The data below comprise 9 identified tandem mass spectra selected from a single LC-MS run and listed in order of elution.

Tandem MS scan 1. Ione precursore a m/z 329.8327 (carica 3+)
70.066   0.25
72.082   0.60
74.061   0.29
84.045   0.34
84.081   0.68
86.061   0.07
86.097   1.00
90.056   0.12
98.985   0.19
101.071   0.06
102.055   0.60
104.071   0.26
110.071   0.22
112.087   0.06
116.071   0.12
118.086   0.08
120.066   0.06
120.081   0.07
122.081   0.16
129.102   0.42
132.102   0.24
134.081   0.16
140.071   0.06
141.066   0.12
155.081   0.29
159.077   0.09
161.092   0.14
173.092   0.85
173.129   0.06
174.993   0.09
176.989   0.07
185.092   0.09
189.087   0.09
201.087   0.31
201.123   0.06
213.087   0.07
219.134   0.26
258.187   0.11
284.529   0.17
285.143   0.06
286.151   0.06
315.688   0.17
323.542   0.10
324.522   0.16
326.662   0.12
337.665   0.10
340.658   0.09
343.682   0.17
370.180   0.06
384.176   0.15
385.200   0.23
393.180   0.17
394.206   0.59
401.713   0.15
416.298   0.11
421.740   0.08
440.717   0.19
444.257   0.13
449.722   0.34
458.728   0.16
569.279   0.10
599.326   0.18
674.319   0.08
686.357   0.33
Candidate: AETSSRHSL
Match confidence: almost certain
Bonds covered: 6 of 8
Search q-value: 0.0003
Protein: Cytosolic endo-beta-N-acetylglucosaminidase (ENGASE, Q8NFI3)
Residues: 531-539
Assignments:
132.10: y1
219.13: y2
599.33: y5
686.36: y6
343.68: y6^2
394.21: y7^2
458.73: y8^2
201.09: b2
201.12: y2-18
385.20: y7-18^2
449.72: y8-18^2
173.09: a2
74.06: immonium T
84.05: immonium E-18
86.10: immonium L/I
102.06: immonium E
110.07: immonium H
112.09: immonium R-17

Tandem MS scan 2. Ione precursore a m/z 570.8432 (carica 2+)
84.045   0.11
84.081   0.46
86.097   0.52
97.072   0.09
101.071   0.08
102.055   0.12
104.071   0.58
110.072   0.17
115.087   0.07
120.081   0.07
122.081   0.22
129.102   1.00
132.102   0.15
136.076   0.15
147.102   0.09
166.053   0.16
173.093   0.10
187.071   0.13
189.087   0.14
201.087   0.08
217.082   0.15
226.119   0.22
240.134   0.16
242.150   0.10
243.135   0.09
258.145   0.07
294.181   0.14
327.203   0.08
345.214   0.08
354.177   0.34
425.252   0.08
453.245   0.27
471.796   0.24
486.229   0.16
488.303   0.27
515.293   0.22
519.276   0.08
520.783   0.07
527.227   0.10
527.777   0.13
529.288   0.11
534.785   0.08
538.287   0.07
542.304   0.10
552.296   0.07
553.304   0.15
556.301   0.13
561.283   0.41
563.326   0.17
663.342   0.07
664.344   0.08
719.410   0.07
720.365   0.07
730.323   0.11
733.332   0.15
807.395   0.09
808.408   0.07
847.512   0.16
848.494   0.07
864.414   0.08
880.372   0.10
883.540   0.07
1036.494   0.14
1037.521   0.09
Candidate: KEKSVFKKF
Match confidence: highly likely
Bonds covered: 4 of 8
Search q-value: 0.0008
Assignments:
294.18: y2
883.54: y7
258.15: b2
719.41: b6
847.51: b7
488.30: b8^2
240.13: b2-18
84.05: immonium E-18
84.08: immonium K-17
102.06: immonium E
120.08: immonium F

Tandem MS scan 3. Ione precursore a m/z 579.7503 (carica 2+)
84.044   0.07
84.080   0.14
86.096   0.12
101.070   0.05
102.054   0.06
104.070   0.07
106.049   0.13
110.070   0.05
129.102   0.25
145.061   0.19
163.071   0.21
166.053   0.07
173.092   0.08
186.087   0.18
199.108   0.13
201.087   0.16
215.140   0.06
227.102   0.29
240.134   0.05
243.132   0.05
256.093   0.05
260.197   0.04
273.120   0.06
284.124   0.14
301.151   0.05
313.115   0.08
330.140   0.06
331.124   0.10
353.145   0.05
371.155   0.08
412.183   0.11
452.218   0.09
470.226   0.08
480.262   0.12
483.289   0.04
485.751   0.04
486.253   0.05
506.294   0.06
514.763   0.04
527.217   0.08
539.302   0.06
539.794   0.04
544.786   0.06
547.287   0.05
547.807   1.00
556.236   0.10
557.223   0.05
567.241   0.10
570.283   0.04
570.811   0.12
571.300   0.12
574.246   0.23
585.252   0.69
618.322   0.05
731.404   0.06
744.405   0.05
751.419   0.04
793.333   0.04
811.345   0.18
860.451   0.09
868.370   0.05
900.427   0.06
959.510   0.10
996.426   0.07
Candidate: PEGSVDPEGQGS
Match confidence: almost certain
Bonds covered: 9 of 11
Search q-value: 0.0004
Protein: Histone-binding protein RBBP4 (RBBP4, Q09028)
Residues: 414-425
Assignments:
106.05: y1
163.07: y2
574.25: y6
227.10: b2
284.12: b3
371.16: b4
470.23: b5
585.25: b6
811.35: b8
868.37: b9
996.43: b10
145.06: y2-18
273.12: y3-18
330.14: y4-18
331.12: y4-17
556.24: y6-18
557.22: y6-17
353.15: b4-18
452.22: b5-18
567.24: b6-18
793.33: b8-18
199.11: a2
186.09: GQ internal
412.18: PEGQ internal
84.04: immonium E-18
101.07: immonium Q
102.05: immonium E

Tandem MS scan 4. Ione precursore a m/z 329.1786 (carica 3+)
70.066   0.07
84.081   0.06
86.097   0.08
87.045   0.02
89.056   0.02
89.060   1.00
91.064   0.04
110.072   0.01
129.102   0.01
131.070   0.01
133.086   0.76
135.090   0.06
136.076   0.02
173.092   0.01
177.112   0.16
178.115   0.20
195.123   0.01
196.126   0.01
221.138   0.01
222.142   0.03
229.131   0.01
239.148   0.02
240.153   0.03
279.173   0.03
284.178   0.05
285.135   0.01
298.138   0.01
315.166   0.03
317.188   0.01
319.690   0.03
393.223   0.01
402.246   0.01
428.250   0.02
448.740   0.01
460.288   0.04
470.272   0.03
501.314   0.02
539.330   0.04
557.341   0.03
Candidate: AEFHVQRV
Match confidence: highly likely
Bonds covered: 4 of 7
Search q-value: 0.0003
Protein: Peroxisome assembly protein 26 (PEX26, Q7Z412)
Residues: 160-167
Assignments:
402.25: y3
501.31: y4
319.69: y5^2
393.22: y6^2
448.74: y7-18^2
173.09: a2
110.07: immonium H

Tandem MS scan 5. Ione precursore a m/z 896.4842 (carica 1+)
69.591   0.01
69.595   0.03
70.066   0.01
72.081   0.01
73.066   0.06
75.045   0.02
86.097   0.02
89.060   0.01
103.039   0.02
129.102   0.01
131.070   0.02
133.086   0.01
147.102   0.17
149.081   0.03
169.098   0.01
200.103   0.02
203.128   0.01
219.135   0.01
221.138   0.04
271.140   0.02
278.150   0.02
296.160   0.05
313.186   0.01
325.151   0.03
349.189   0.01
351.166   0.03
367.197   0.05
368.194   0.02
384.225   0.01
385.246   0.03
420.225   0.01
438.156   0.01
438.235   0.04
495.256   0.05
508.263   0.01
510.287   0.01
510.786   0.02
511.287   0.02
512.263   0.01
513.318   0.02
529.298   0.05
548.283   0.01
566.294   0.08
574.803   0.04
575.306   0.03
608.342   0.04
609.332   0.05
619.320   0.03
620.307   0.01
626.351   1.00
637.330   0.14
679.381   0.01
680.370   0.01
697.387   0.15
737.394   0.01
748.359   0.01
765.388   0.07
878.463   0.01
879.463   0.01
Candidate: AQAPPTAQL
Match confidence: almost certain
Bonds covered: 6 of 8
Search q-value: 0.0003
Protein: Transcriptional activator Myb (MYB, P10242)
Residues: 224-232
Assignments:
529.30: y5
626.35: y6
697.39: y7
200.10: b2
271.14: b3
368.19: b4
566.29: b6
637.33: b7
765.39: b8
313.19: y3-18
511.29: y5-18
608.34: y6-18
679.38: y7-18
351.17: b4-17
548.28: b6-18
619.32: b7-18
620.31: b7-17
748.36: b8-17
609.33: a7
737.39: a8
879.46: prec-17
169.10: AP internal
278.15: PPT-18 internal
296.16: PPT internal
367.20: APPT internal
495.26: PPTAQ internal
70.07: immonium P
86.10: immonium L/I

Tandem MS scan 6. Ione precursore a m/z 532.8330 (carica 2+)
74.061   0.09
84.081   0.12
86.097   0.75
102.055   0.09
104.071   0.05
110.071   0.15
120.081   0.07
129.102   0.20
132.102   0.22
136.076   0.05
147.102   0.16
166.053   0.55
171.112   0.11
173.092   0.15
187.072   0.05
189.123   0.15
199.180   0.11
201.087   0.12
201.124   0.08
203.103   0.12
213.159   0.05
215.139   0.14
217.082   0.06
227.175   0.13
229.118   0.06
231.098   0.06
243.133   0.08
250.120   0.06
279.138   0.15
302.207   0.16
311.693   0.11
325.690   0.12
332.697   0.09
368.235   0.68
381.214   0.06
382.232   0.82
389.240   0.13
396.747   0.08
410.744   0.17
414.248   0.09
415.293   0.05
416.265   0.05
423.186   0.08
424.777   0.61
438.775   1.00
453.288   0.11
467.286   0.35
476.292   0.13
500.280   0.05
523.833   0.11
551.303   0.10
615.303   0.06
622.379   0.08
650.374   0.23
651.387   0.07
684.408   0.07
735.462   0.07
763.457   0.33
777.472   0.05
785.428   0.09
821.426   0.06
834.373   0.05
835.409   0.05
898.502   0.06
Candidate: REKHVLLGL
Match confidence: almost certain
Bonds covered: 6 of 8
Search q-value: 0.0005
Assignments:
132.10: y1
189.12: y2
302.21: y3
415.29: y4
414.25: b3
551.30: b4
650.37: b5
325.69: b5^2
763.46: b6
382.23: b6^2
438.78: b7^2
467.29: b8^2
171.11: y2-18
622.38: a5
735.46: a6
199.18: LL-28 internal
213.16: VL internal
227.18: LL internal
84.08: immonium K-17
86.10: immonium L/I
102.06: immonium E
110.07: immonium H

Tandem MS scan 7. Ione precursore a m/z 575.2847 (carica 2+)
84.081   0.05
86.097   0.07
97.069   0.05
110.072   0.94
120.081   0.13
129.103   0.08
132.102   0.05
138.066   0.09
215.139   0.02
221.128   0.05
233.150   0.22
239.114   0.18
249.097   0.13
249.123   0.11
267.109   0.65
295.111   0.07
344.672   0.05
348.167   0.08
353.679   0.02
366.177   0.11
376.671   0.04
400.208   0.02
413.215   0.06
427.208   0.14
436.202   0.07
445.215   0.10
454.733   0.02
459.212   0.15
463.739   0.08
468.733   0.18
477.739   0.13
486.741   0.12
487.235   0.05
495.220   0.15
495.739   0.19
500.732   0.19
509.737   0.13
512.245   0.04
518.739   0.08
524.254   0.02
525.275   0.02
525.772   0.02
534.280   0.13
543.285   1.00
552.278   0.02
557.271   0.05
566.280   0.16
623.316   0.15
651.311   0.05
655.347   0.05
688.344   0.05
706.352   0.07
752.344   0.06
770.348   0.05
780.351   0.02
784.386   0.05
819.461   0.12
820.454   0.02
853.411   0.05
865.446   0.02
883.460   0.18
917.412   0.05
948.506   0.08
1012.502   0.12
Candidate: HEVEKM(ox)FTL
Match confidence: almost certain
Bonds covered: 8 of 8
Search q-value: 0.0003
Protein: Vacuolar protein sorting-associated protein 33A (VPS33A, Q96AX1)
Residues: 58-66
Assignments:
132.10: y1
233.15: y2
655.35: y5
784.39: y6
883.46: y7
1012.50: y8
267.11: b2
366.18: b3
495.22: b4
623.32: b5
770.35: b6
917.41: b7
459.21: b7^2
509.74: b8^2
215.14: y2-18
819.46: y7-64
865.45: y7-18
948.51: y8-64
249.10: b2-18
348.17: b3-18
706.35: b6-64
752.34: b6-18
376.67: b6-18^2
500.73: b8-18^2
239.11: a2
543.29: prec-64^2
566.28: prec-18^2
221.13: FT-28 internal
249.12: FT internal
295.11: M(ox)F internal
524.25: KM(ox)FT internal
84.08: immonium K-17
86.10: immonium L/I
110.07: immonium H
120.08: immonium F

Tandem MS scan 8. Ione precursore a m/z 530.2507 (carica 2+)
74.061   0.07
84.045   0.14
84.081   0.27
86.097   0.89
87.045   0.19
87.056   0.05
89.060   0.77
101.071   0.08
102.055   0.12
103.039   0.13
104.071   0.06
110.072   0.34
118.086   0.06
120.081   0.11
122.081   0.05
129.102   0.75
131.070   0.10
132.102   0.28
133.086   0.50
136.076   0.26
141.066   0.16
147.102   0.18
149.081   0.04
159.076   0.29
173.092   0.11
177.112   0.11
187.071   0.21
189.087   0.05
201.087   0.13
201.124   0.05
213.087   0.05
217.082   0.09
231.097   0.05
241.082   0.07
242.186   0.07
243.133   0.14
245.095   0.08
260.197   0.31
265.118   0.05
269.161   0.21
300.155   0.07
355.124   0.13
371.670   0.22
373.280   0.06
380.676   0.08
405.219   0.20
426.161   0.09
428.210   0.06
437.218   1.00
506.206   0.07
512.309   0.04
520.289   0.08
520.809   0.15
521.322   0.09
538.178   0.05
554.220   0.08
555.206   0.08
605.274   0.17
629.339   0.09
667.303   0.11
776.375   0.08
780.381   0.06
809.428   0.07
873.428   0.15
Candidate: GEPM(ox)NFVHL
Match confidence: almost certain
Bonds covered: 5 of 8
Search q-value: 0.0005
Protein: CDC42 small effector protein 1 (CDC42SE1, Q9NRR8)
Residues: 31-39
Assignments:
132.10: y1
269.16: y2
629.34: y5
776.38: y6
873.43: y7
437.22: y7^2
187.07: b2
809.43: y7-64
405.22: y7-64^2
159.08: a2
506.21: PM(ox)NF internal
605.27: PM(ox)NFV internal
84.05: immonium E-18
86.10: immonium L/I
87.06: immonium N
102.06: immonium E
110.07: immonium H
120.08: immonium F

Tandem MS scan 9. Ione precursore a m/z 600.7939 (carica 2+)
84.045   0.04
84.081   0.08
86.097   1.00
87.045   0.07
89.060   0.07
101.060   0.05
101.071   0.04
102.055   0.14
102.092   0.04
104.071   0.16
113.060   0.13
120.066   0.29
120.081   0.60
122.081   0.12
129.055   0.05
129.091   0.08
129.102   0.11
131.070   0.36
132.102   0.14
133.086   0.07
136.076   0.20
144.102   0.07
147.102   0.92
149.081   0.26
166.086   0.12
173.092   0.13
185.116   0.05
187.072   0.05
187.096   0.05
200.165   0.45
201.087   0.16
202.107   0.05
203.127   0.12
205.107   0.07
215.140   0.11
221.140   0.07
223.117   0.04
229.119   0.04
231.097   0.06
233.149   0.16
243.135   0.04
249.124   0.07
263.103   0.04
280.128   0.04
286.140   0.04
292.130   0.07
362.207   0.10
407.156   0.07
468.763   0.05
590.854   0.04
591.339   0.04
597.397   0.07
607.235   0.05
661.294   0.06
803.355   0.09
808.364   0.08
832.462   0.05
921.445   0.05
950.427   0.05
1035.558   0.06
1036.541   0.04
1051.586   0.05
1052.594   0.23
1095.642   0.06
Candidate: AEYQDLTFLT
Match confidence: highly likely
Bonds covered: 4 of 9
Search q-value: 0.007
Protein: Calcium and integrin-binding protein 1 (CIB1, Q99828)
Residues: 14-23
Assignments:
120.07: y1
233.15: y2
201.09: b2
607.24: b5
102.06: y1-18
215.14: y2-18
362.21: y3-18
803.36: b7-18
950.43: b8-18
173.09: a2
407.16: YQD internal
84.05: immonium E-18
86.10: immonium L/I
101.07: immonium Q
120.08: immonium F
136.08: immonium Y

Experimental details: Sample organism: Homo sapiens. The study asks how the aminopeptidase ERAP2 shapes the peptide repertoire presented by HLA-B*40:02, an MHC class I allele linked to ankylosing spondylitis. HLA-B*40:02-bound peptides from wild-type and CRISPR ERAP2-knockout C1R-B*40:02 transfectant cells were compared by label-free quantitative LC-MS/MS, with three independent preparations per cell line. There was no protease digestion in this experiment. Instrument and fragmentation method: Q Exactive, HCD.